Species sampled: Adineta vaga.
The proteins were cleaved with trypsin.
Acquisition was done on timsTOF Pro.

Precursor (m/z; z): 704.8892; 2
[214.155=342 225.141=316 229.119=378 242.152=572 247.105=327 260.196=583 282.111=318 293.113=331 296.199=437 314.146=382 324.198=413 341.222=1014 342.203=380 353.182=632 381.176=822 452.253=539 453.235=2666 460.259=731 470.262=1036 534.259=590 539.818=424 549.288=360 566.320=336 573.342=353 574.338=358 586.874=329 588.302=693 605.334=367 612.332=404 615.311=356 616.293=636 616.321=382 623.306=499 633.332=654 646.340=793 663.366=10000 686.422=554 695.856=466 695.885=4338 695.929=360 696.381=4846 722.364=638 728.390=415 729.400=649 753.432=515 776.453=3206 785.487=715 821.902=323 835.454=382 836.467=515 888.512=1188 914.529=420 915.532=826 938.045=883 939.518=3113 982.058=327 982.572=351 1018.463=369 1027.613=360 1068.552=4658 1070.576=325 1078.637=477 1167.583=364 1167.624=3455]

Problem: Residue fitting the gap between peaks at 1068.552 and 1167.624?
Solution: Gap: 99.072 | Match: valine (V) | Residue mass: 99.068

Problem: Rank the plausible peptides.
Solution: QLVEYIPLFMR
Assignment confidence: 99%
Lower-ranked matches: none close

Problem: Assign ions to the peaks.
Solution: y3 +FMR = 453.235 | y4 +L = 566.320 | y5 +P = 663.366 | y6 +I = 776.453 | y7 +Y = 939.518 | y8 +E = 1068.552 | y9 +V = 1167.624 | b2 +QL = 242.152 | b3 +V = 341.222 | b4 +E = 470.262 | b5 +Y = 633.332 | y4-NH3 = 549.288 | y5-NH3 = 646.340 | b3-NH3 = 324.198 | b4-H2O = 452.253 | b5-H2O = 615.311 | b5-NH3 = 616.293 | b6-H2O = 728.390 | b6-NH3 = 729.400 | a2 = 214.155 | a5 = 605.334 | p-H2O²⁺ = 695.885 | p-NH3²⁺ = 696.381 | internal VE = 229.119 | internal EY = 293.113 | internal LVE = 342.203

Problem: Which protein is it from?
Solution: Non-lysosomal glucosylceramidase (EDS130_LOCUS23686, A0A814U741, Adineta ricciae), residues 38 to 48 (other genes whose proteins hold it: 1).

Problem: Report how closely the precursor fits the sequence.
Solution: Against the calculated m/z of 704.8865, the error is +3.8 ppm.

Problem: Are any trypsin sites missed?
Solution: No site was missed.